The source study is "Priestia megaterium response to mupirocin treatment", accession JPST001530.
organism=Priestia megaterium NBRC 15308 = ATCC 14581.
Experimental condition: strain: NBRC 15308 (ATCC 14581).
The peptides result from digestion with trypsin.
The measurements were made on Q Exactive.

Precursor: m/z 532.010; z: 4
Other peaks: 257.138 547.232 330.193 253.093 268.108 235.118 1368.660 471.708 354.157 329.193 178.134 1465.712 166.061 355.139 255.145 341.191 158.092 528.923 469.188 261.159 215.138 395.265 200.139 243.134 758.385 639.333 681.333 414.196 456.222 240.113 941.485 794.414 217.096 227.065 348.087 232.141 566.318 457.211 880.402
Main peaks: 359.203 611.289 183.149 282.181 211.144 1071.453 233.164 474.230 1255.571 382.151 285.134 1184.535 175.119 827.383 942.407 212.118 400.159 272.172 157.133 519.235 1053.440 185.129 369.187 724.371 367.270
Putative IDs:
1. LFDFHPLAIEDCLHDSPR	99%
Intensity explained: 84%; Bonds covered: 14 of 17; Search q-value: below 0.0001; Neutral mass: 2124.011 Da; Residues whose order the peaks leave open: L1-F2, D3-H5
Assignments:
- 157.133: int. LA-CO
- 158.092: y1-NH3
- 175.119: y1
- 183.149: int. PL-CO
- 185.129: int. LA
- 211.144: int. PL
- 215.138: int. IE-CO
- 233.164: a2
- 235.118: int. HP
- 243.134: int. IE
- 253.093: int. HD
- 255.145: y2-NH3
- 257.138: int. FH-CO
- 261.159: b2
- 272.172: y2
- 282.181: int. PLA
- 285.134: int. FH
- 341.191: y3-H2O
- 348.087: int. EDC
- 354.157: int. CLH
- 359.203: y3
- 395.265: int. PLAI
- 400.159: int. DFH
- 414.196: y7(2+)
- 456.222: y4-H2O
- 469.188: int. DCLH
- 471.708: y8(2+)
- 474.230: y4
- 547.232: int. FDFH
- 611.289: y5
- 639.333: int. PLAIED
- 724.371: y6
- 827.383: y7
- 941.485: b8
- 942.407: y8
- 1053.440: y9-H2O
- 1071.453: y9
- 1184.535: y10
- 1255.571: y11
- 1368.660: y12
- 1465.712: y13